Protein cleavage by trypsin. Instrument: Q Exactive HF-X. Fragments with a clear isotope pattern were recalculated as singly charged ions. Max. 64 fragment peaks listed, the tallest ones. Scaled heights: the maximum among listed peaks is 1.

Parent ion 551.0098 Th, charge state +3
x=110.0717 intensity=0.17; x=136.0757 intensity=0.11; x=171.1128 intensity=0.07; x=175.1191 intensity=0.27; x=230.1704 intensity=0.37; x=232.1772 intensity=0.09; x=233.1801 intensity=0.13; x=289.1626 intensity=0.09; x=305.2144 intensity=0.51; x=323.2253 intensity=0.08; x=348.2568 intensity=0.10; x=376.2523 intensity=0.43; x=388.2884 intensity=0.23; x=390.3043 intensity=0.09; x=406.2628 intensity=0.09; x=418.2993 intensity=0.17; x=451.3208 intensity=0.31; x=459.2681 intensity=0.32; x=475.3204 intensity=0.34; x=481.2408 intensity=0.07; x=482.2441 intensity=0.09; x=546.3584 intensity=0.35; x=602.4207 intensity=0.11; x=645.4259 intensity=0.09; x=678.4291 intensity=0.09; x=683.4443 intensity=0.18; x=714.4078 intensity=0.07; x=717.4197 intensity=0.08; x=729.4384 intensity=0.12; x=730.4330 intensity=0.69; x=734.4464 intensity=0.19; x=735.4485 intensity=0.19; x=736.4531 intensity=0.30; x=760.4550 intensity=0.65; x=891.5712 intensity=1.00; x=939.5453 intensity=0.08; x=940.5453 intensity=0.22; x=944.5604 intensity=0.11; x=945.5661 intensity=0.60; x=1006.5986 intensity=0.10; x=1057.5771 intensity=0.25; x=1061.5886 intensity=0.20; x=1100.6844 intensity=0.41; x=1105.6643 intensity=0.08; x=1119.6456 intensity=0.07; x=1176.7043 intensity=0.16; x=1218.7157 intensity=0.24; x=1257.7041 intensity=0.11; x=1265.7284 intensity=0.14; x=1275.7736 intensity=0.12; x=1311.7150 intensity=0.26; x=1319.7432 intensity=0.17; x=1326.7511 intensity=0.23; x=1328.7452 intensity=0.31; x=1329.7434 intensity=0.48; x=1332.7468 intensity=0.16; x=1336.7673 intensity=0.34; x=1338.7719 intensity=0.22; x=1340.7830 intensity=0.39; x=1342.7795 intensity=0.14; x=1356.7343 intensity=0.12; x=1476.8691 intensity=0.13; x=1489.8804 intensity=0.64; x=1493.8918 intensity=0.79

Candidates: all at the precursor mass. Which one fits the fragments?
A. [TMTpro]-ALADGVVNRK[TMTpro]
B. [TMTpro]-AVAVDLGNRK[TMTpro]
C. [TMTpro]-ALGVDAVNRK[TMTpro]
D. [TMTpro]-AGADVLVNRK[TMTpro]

Candidate B.

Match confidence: 99%
Fragment assignments: y5+ (891.5712); b5+ (760.4550); whole tag (305.2144); b1+ (376.2523); b3+ (546.3584); b2+ (475.3204); y1+ (451.3208); y8+ (1176.7043); y9+ (1275.7736); y6+ (1006.5986); a1+ (348.2568); b4+ (645.4259); y7+ (1105.6643)